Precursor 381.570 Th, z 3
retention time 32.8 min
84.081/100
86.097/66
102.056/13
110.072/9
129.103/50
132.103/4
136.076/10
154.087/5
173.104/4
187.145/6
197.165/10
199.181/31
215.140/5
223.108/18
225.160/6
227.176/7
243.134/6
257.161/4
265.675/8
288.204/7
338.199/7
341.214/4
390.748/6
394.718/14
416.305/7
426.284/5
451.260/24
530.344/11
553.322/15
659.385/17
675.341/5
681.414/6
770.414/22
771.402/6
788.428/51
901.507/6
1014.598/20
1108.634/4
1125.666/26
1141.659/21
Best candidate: KLIEENKRL
Confidence in the match: very high
Mods: none
Explained intensity: 66%
Bonds covered: 7 of 8
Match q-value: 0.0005
Neutral mass: 1141.688 Da
Stretches of unproven order: N6-K7
Assignments:
132.103  y(1)
288.204  y(2)
530.344  y(4)
265.675  y(4) 2+
659.385  y(5)
788.428  y(6)
394.718  y(6) 2+
901.507  y(7)
451.260  y(7) 2+
1014.598  y(8)
257.161  y(4)-NH3 2+
770.414  y(6)-H2O
771.402  y(6)-NH3
225.160  b(2)-NH3
199.181  internal LI-CO
215.140  internal IE-CO
227.176  internal LI
243.134  internal IE
84.081  immonium K-NH3
86.097  immonium L/I
102.056  immonium E

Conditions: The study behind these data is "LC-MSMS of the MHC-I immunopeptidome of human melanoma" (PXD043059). The sample was sourced from Homo sapiens. Digestion: none; peptides measured without protease treatment. The data come from orbitrap.